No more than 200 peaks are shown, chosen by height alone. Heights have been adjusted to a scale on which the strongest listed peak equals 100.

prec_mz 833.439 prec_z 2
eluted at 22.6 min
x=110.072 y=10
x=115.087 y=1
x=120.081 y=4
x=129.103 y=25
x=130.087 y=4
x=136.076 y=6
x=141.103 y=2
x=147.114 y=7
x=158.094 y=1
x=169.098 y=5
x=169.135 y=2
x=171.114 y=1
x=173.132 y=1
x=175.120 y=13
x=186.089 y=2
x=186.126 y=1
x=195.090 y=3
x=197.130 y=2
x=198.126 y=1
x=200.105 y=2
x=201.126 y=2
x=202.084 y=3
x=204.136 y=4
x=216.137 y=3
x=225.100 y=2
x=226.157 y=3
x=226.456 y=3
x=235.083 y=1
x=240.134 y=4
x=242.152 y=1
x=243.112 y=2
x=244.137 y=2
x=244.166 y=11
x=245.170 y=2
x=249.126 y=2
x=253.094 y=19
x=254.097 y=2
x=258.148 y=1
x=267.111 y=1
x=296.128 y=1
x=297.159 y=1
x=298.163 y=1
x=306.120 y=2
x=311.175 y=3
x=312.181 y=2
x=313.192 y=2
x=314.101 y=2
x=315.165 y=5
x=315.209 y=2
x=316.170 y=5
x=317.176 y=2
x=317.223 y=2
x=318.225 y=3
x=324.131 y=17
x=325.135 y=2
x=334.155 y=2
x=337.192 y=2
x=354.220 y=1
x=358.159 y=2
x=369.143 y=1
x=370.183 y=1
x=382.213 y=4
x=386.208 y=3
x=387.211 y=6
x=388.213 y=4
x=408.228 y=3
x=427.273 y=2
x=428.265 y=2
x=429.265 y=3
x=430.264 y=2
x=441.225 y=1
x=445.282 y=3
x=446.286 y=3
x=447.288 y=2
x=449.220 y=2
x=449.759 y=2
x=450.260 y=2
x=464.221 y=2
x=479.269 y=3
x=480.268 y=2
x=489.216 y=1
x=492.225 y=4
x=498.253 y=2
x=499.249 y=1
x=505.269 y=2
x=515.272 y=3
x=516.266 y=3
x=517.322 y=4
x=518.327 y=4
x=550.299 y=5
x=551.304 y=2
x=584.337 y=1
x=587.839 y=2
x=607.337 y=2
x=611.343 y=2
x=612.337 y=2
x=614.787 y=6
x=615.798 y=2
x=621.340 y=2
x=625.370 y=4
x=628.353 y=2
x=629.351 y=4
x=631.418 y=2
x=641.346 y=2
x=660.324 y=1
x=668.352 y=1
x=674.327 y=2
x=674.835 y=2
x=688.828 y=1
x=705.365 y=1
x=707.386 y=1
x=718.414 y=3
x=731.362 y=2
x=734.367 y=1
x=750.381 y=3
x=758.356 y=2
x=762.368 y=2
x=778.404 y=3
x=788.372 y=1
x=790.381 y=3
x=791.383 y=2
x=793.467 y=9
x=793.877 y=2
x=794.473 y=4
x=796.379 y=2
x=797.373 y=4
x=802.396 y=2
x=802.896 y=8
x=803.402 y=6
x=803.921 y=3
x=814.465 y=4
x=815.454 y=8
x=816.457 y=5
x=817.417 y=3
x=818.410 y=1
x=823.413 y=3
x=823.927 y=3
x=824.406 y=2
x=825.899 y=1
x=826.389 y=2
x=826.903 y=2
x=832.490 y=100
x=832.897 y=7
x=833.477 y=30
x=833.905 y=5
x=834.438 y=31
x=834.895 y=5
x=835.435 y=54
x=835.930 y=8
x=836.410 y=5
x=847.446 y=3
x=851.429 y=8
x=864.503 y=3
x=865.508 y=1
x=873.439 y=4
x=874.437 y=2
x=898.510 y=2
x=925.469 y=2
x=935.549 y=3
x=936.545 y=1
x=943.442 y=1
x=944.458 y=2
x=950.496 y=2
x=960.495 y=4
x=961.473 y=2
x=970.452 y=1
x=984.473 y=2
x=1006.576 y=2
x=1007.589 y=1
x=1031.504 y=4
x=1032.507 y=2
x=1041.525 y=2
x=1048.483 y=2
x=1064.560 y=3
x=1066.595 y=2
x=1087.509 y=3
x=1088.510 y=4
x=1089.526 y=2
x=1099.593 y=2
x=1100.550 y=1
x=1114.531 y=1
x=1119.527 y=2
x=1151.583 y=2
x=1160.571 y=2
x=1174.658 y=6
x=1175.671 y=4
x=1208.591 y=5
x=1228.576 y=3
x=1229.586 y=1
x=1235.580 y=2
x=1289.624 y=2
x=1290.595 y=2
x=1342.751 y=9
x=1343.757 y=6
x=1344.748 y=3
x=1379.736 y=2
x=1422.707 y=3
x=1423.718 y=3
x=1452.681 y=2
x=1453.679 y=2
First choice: DHAPAPAAAAPAPAAAAPK
Confidence: 99%
PTMs: none
Formula: C74H116N22O22
Monoisotopic mass: 1664.8635 Da
Share of listed intensity explained: 24%
Backbone bonds with an ion: 11 of 18
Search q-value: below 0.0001
Species: Triticum aestivum
Precursor neutral mass: 1664.863 Da
Annotation:
147.114: y1
244.166: y2
315.209: y3
625.370: y7
793.467: y9
864.503: y10
935.549: y11
1006.576: y12
1174.658: y14
587.839: y14^2
1342.751: y16
253.094: b2
324.131: b3
492.225: b5
660.324: b7
731.362: b8
802.396: b9
873.439: b10
1041.525: b12
1422.707: b17
129.103: y1-18
130.087: y1-17
226.157: y2-18
235.083: b2-18
306.120: b3-18
225.100: a2
240.134: int(APA)
311.175: int(APAA)
382.213: int(PAAAA)
408.228: int(PAPAA)
110.072: Imm-H
245.170: y2 13C
254.097: b2 13C
325.135: b3 13C
794.473: y9 13C
865.508: y10 13C
874.437: b10 13C
936.545: y11 13C
1175.671: y14 13C
1343.757: y16 13C
1423.718: b17 13C

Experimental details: Proteolysis was carried out with trypsin. Fragmentation by HCD.